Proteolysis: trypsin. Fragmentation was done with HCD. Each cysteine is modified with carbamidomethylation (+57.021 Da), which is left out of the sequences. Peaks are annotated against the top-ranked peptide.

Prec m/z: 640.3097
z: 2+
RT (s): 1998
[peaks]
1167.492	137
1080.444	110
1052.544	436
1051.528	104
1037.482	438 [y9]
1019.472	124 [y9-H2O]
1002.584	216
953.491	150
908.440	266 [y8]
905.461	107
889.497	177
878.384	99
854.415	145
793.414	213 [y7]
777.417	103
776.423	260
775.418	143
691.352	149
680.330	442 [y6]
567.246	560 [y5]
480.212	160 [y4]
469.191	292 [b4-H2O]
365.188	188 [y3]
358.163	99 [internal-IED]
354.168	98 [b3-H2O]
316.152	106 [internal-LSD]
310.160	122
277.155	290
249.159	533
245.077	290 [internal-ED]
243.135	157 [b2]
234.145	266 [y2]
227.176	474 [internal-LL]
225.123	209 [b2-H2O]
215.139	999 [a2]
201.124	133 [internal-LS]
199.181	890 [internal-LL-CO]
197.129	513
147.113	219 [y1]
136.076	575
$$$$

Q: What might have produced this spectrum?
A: EIEDLLSDMSK
Posterior probability: 0.99
Could also be: -

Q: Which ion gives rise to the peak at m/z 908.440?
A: The signal at m/z 908.440 corresponds to y8, namely the last 8 residues (DLLSDMSK), charge 1+.

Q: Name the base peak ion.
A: The m/z 215.139 peak is a2, meaning the first 2 residues (EI), charge 1+, minus CO.

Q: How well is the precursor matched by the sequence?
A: The m/z calculates to 640.3079, so the error is +2.7 ppm.